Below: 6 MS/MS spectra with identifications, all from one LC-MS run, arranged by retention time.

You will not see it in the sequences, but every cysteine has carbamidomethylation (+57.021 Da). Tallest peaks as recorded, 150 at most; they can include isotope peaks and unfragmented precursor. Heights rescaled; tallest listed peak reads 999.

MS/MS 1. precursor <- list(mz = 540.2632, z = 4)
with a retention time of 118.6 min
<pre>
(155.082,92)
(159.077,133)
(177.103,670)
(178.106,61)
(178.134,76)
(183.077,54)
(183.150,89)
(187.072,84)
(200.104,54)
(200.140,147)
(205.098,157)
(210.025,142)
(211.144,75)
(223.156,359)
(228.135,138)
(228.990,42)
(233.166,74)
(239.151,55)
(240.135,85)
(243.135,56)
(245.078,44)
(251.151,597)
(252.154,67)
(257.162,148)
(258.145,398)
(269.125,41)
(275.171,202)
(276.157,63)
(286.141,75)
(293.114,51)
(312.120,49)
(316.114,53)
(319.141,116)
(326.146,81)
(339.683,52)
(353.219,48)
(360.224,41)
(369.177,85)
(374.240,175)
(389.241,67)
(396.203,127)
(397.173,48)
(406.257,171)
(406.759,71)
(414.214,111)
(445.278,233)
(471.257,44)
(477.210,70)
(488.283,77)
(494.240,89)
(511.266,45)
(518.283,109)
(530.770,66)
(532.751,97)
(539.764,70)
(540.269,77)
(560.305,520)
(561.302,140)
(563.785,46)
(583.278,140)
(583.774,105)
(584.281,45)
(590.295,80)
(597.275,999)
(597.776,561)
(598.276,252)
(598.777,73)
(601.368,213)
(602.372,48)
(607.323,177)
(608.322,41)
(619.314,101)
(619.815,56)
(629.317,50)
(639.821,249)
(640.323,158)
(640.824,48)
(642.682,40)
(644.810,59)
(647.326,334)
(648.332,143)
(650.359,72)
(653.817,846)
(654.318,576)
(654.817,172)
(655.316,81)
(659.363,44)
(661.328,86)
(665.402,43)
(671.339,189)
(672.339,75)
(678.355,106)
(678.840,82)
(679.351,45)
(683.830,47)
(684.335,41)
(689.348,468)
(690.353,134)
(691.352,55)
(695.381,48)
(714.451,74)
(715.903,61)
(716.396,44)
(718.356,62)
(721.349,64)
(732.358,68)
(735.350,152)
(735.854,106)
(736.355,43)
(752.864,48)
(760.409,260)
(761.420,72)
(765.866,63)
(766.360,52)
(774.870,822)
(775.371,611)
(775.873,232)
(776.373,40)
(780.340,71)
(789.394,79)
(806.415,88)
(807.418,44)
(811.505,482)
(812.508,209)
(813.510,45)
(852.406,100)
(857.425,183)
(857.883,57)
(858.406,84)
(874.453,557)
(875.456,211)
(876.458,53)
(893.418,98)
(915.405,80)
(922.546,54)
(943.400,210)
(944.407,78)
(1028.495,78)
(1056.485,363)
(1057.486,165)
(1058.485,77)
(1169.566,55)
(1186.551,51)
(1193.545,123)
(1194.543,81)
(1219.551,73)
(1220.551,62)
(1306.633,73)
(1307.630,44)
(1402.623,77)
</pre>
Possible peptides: {"HLYFMTRDELYEDAVQK": 0.99}
Peak identities:
y2 275.171
y3 374.240
y4 445.278
y5 560.305
y6 689.348
y7 852.406
b2 251.151
b3 414.214
b8++ 532.751
b9 1193.545
b9++ 597.275
b10 1306.633
b10++ 653.817
b11++ 735.350
y2-H2O 257.162
y2-NH3 258.145
y6-H2O 671.339
b3-H2O 396.203
b10-H2O++ 644.810
a2 223.156
int. DAV 286.141
int. EDA 316.114
b2 iso1 252.154
b9++ iso1 597.776
b9++ iso2 598.276
b9++ iso3 598.777
b10++ iso1 654.318
b10++ iso2 654.817
b10++ iso3 655.316
y6-H2O iso1 672.339
y6 iso1 690.353
y6 iso2 691.352
b11++ iso1 735.854
b11++ iso2 736.355
b9 iso1 1194.543
b10 iso1 1307.630

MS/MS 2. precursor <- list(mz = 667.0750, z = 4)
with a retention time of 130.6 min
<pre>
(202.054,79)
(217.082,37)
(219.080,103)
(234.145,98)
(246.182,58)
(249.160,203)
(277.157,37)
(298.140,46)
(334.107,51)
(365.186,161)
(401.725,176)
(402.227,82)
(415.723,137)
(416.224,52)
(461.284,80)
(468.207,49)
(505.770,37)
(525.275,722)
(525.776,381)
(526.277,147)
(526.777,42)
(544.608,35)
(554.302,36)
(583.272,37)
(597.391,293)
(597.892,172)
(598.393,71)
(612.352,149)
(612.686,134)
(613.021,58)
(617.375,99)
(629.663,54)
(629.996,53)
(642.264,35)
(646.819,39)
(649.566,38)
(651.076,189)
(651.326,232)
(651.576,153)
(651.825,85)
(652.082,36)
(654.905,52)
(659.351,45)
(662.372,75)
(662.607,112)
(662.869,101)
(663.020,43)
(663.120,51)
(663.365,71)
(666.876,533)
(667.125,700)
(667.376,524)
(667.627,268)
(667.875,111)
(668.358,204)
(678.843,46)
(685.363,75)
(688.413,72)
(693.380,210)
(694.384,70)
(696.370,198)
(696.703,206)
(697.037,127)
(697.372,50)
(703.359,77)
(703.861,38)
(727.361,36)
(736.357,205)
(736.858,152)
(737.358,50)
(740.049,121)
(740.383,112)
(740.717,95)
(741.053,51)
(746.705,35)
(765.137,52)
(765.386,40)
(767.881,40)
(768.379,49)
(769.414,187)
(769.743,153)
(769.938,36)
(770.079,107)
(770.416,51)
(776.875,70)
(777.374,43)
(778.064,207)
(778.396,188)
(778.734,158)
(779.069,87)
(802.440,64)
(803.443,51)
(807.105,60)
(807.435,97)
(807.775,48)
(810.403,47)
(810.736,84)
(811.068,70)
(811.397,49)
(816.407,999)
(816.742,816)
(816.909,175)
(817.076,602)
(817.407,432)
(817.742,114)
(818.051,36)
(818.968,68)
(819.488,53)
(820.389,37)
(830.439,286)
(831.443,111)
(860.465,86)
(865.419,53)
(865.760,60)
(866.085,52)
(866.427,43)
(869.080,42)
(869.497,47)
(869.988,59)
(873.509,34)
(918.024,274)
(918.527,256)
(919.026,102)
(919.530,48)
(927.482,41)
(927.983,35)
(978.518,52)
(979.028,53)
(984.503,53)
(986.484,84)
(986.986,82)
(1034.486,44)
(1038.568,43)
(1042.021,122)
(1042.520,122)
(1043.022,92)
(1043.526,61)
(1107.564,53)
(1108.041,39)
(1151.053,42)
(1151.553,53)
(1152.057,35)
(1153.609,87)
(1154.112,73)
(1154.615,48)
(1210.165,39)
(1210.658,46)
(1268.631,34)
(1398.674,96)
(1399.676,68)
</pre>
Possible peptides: {"AM[Oxidation]DNMTVRVPEAVADVRQSVDMSK": 0.99}
Peak identities:
y2 234.145
y3 365.186
y9++ 525.275
y13++ 703.359
y14++ 767.881
y15++ 816.407
y15+++ 544.608
y17+++ 629.663
y19+++ 696.370
y20+++ 740.049
y21+++ 778.064
y23+++ 865.419
b2 219.080
b3 334.107
b8++ 468.207
b9 1034.486
b21++ 1151.053
prec-CH4SO++++ 651.076
int. PEA 298.140
int. PEAVAD 583.272
y9++ iso1 525.776
y9++ iso2 526.277
y9++ iso3 526.777
y17+++ iso1 629.996
prec-CH4SO++++ iso1 651.326
prec-CH4SO++++ iso2 651.576
prec-CH4SO++++ iso3 651.825
y19+++ iso1 696.703
y19+++ iso2 697.037
y19+++ iso3 697.372
y13++ iso1 703.861
y20+++ iso1 740.383
y20+++ iso2 740.717
y20+++ iso3 741.053
y14++ iso1 768.379
y21+++ iso1 778.396
y21+++ iso2 778.734
y21+++ iso3 779.069
y15++ iso1 816.909
y23+++ iso1 865.760
b21++ iso1 1151.553
b21++ iso2 1152.057
Likely co-fragmented peptide: YLDEDTVYHLQPSGRFVIGGPQGDAGVTGRK/5 at m/z 667.34, with b2 277.157, y4 461.284, y6 617.375, y7 688.413, y8 803.443, y9 860.465

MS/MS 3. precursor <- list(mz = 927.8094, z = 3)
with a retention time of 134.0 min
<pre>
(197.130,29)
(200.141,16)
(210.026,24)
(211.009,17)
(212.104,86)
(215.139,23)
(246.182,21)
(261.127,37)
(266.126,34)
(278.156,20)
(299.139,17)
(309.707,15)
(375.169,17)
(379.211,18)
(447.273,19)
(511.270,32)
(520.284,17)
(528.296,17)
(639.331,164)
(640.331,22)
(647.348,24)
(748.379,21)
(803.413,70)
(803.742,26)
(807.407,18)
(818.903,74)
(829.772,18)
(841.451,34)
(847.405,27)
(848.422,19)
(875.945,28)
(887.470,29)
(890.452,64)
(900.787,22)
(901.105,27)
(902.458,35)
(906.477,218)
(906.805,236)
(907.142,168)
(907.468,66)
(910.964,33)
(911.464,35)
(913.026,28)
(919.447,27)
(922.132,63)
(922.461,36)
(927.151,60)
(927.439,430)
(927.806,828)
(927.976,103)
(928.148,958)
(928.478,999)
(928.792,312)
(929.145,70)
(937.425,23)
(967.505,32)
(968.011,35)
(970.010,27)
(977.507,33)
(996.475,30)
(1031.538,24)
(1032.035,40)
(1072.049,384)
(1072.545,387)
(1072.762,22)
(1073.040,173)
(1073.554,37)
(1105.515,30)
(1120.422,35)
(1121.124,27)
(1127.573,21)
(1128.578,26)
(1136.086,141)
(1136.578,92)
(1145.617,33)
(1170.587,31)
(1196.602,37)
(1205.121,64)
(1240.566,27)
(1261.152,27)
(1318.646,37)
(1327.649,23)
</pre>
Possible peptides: {"IM[Oxidation]IHQPSGGARGQATDIAIQAEEIMK": 0.90}
Peak identities:
y2 278.156
y4 520.284
y7 848.422
y10 1145.617
y16++ 887.470
y21++ 1072.049
y22++ 1136.086
y23+++ 803.413
y24++ 1261.152
b2 261.127
b4 511.270
b5 639.331
b16++ 818.903
b18++ 910.964
b19++ 967.505
b20++ 1031.538
y22-NH3++ 1127.573
b2-CH4SO 197.130
b4-CH4SO 447.273
b9-H2O 919.447
b18-NH3++ 902.458
prec-CH4SO+++ 906.477
prec-NH3+++ 922.132
prec+++ 927.806
int. HQ 266.126
int. PSGG 299.139
int. IHQ 379.211
b5 iso1 640.331
y23+++ iso1 803.742
prec-CH4SO+++ iso1 906.805
prec-CH4SO+++ iso2 907.142
b18++ iso1 911.464
prec-NH3+++ iso1 922.461
prec+++ iso1 928.148
prec+++ iso2 928.478
b19++ iso1 968.011
b20++ iso1 1032.035
y21++ iso1 1072.545
y21++ iso2 1073.040
y22++ iso1 1136.578

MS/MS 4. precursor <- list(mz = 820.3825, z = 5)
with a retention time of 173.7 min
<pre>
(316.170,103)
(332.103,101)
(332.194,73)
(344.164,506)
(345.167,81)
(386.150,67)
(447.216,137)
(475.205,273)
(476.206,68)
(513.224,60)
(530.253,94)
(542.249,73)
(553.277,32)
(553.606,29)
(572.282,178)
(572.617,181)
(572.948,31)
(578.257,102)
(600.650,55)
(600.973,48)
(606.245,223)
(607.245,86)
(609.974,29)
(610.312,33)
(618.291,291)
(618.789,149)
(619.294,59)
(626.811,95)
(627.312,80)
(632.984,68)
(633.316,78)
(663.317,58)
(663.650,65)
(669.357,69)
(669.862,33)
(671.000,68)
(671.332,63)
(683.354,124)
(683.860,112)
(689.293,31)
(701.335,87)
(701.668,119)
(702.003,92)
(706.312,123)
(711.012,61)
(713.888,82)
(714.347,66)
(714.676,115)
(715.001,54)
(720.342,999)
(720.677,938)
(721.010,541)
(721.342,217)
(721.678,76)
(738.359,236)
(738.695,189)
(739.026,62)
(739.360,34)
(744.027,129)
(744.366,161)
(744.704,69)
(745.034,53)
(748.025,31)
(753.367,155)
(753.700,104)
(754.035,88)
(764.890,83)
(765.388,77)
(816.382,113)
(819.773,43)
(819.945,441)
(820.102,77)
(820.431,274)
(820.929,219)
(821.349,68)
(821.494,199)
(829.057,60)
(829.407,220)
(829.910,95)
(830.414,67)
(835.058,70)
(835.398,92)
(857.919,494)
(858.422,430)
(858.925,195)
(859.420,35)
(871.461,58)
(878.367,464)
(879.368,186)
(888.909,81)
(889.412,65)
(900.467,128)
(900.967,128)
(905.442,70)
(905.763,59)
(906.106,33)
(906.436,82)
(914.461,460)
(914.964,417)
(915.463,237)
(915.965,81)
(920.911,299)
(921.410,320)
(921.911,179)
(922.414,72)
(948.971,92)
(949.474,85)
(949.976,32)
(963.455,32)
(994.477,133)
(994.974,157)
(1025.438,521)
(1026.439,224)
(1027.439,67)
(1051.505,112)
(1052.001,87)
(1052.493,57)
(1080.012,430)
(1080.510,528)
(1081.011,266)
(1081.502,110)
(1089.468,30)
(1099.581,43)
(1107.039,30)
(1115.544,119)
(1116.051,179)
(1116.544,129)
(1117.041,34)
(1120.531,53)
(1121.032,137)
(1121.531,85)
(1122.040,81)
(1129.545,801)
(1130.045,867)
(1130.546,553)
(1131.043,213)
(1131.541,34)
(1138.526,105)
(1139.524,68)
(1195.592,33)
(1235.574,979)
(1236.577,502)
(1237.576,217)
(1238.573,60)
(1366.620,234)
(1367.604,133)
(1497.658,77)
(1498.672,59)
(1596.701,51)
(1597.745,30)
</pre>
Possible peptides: {"TRAFITHSGSHGIYEGICNGVPM[Oxidation]VMMPLFGDQMDNAK": 0.95}
Peak identities:
y3 332.194
y4 447.216
y5 578.257
y6 706.312
y8 878.367
y9 1025.438
y9++ 513.224
y10 1138.526
y11 1235.574
y11++ 618.291
y12 1366.620
y13 1497.658
y16++ 920.911
b11 1195.592
b12++ 626.811
b13++ 683.354
b14++ 764.890
b15++ 829.407
b15+++ 553.277
b16++ 857.919
b16+++ 572.282
b17++ 914.461
b17+++ 609.974
b18++ 994.477
b18+++ 663.317
b19++ 1051.505
b19+++ 701.335
b20++ 1080.012
b20+++ 720.342
b21++ 1129.545
b21+++ 753.367
y6-NH3 689.293
y16-CH4SO++ 888.909
b21-NH3++ 1121.032
int. CNG 332.103
int. VPM[Oxidation] 344.164
int. PM[Oxidation]VM 475.205
int. PM[Oxidation]VMM 606.245
int. VPM[Oxidation] iso1 345.167
int. PM[Oxidation]VM iso1 476.206
b15+++ iso1 553.606
b16+++ iso1 572.617
b16+++ iso2 572.948
int. PM[Oxidation]VMM iso1 607.245
b17+++ iso1 610.312
y11++ iso1 618.789
y11++ iso2 619.294
b12++ iso1 627.312
b18+++ iso1 663.650
b13++ iso1 683.860
b19+++ iso1 701.668
b19+++ iso2 702.003
b20+++ iso1 720.677
b20+++ iso2 721.010
b20+++ iso3 721.342
b21+++ iso1 753.700
b21+++ iso2 754.035
b14++ iso1 765.388
b15++ iso1 829.910
b15++ iso2 830.414
b16++ iso1 858.422
b16++ iso2 858.925
b16++ iso3 859.420
y8 iso1 879.368
y16-CH4SO++ iso1 889.412
b17++ iso1 914.964
b17++ iso2 915.463
b17++ iso3 915.965
y16++ iso1 921.410
y16++ iso2 921.911
y16++ iso3 922.414
b18++ iso1 994.974
y9 iso1 1026.439
y9 iso2 1027.439
b19++ iso1 1052.001
b19++ iso2 1052.493
b20++ iso1 1080.510
b20++ iso2 1081.011
b21-NH3++ iso1 1121.531
b21-NH3++ iso2 1122.040
b21++ iso1 1130.045
b21++ iso2 1130.546
b21++ iso3 1131.043
y10 iso1 1139.524
y11 iso1 1236.577
y11 iso2 1237.576
y11 iso3 1238.573
y13 iso1 1498.672

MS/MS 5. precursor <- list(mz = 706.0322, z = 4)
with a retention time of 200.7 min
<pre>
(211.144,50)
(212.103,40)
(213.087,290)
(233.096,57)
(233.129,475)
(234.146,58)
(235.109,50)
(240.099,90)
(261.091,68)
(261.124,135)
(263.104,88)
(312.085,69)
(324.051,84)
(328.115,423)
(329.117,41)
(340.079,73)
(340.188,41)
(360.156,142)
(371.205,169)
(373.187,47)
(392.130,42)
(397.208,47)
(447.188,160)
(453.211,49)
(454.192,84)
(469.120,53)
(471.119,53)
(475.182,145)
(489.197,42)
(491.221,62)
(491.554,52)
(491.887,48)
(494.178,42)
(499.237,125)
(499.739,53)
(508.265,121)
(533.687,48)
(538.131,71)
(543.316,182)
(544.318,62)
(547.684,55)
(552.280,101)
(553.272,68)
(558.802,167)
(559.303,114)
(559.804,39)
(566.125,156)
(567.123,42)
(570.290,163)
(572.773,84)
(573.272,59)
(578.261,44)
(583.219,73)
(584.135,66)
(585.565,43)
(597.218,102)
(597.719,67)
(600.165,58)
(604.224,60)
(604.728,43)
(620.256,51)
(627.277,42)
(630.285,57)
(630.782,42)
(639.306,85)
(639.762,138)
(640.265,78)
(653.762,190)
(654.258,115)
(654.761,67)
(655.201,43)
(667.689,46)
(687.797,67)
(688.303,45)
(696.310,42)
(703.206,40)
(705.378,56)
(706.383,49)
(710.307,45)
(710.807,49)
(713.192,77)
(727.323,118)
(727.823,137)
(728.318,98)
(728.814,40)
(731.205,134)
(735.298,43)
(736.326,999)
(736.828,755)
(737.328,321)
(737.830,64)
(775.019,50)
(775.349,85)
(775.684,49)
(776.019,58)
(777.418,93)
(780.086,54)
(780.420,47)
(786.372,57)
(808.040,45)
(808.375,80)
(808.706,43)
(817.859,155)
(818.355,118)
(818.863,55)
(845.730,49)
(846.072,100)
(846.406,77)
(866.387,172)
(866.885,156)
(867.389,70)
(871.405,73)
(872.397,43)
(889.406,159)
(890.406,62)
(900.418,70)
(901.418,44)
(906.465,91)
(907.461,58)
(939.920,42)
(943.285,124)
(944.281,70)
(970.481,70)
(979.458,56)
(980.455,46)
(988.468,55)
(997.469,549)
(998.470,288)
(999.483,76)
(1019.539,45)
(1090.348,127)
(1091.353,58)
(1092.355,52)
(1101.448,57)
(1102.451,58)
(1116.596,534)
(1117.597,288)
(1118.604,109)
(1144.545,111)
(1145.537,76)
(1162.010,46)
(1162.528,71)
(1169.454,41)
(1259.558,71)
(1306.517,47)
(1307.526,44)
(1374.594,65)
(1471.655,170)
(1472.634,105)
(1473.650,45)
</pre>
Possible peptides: {"EM[Oxidation]M[Oxidation]CFPDFPYPDDFPNFMHHSK": 0.90}
Peak identities:
y2 234.146
y3 371.205
y4 508.265
y5 639.306
y6 786.372
y7 900.418
y8 997.469
y8++ 499.237
y9 1144.545
y9++ 572.773
y10 1259.558
y10++ 630.285
y11 1374.594
y11++ 687.797
y12 1471.655
y12++ 736.326
y12+++ 491.221
y13++ 817.859
y14++ 866.387
y15++ 939.920
y8-H2O 979.458
y12-H2O++ 727.323
y12-NH3++ 727.823
b2-CH4SO 213.087
int. PDD 328.115
int. FPD 360.156
int. PDDF 475.182
int. PYPDDF 735.298
int. PDD iso1 329.117
y12+++ iso1 491.554
y12+++ iso2 491.887
y8++ iso1 499.739
y9++ iso1 573.272
y10++ iso1 630.782
y11++ iso1 688.303
y12++ iso1 736.828
y12++ iso2 737.328
y12++ iso3 737.830
y13++ iso1 818.355
y13++ iso2 818.863
y14++ iso1 866.885
y14++ iso2 867.389
y7 iso1 901.418
y8-H2O iso1 980.455
y8 iso1 998.470

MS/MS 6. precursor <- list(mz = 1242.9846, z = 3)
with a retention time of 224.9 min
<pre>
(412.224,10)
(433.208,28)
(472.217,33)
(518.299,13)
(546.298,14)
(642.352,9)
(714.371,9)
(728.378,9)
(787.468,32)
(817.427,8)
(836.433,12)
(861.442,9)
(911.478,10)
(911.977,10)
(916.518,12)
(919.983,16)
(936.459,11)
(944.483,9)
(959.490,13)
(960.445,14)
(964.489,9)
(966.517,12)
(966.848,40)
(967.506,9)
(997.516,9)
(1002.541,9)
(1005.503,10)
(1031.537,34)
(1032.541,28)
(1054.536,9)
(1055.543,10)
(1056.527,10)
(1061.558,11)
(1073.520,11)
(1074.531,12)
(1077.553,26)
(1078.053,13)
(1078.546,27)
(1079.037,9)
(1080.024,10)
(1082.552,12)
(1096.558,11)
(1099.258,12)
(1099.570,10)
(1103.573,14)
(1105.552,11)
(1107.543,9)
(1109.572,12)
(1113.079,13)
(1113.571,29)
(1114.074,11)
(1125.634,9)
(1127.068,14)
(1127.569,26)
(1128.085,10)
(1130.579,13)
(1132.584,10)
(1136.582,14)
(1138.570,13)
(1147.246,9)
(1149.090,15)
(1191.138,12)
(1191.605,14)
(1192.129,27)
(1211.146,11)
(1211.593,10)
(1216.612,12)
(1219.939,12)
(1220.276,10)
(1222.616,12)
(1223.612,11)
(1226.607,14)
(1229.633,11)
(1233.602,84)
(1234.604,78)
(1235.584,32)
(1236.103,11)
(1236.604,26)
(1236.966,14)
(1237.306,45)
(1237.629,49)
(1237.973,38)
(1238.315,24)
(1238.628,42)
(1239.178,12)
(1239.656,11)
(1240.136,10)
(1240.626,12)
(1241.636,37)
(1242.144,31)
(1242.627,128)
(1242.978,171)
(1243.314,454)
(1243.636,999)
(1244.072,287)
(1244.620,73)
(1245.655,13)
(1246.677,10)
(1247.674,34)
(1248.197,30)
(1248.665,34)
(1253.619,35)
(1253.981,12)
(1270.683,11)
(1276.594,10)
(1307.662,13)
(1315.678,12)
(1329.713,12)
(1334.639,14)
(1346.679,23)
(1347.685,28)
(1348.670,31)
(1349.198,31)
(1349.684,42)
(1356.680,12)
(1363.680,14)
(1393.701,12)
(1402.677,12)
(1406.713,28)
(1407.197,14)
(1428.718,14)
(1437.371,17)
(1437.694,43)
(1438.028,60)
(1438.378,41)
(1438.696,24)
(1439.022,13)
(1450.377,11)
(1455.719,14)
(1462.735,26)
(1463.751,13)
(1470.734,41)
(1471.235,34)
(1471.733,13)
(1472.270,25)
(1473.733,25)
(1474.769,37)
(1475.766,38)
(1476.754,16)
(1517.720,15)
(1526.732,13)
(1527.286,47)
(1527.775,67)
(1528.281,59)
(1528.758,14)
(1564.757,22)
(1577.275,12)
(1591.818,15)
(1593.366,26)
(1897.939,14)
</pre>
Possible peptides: {"FGLDLKLEDTLWAGLTDQHVKLPMGMTAENLAAK": 0.90}
Peak identities:
y8 817.427
y10 1005.503
y12 1233.602
y13 1346.679
y14 1474.769
y17++ 919.983
y21++ 1113.079
y27++ 1470.734
y28++ 1527.286
b4 433.208
b5 546.298
b7 787.468
b8 916.518
b9 1031.537
b10 1132.584
b11 1245.655
b19++ 1077.553
b20++ 1127.068
b21++ 1191.138
b22++ 1247.674
y17-NH3++ 911.478
b17-NH3++ 936.459
b22-NH3++ 1239.178
a5 518.299
prec-H2O+++ 1236.966
prec-NH3+++ 1237.306
prec+++ 1242.978
y17-NH3++ iso1 911.977
b9 iso1 1032.541
b19++ iso1 1078.053
b19++ iso2 1078.546
y21++ iso1 1113.571
y21++ iso2 1114.074
b20++ iso1 1127.569
y12 iso1 1234.604
prec-NH3+++ iso1 1237.629
prec-NH3+++ iso2 1237.973
prec-NH3+++ iso3 1238.315
prec+++ iso1 1243.314
y13 iso1 1347.685
y27++ iso1 1471.235
y27++ iso2 1471.733
y14 iso1 1475.766
y28++ iso1 1527.775
y28++ iso2 1528.281

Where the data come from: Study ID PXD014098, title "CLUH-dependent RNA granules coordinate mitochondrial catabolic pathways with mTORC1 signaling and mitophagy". The analysed material came from Mus musculus. Experimental condition: material: primary hepatocytes; genotype: liver-specific Cluh knockout. Digest: trypsin. Tandem mass spectra were obtained on Q Exactive by means of HCD fragmentation.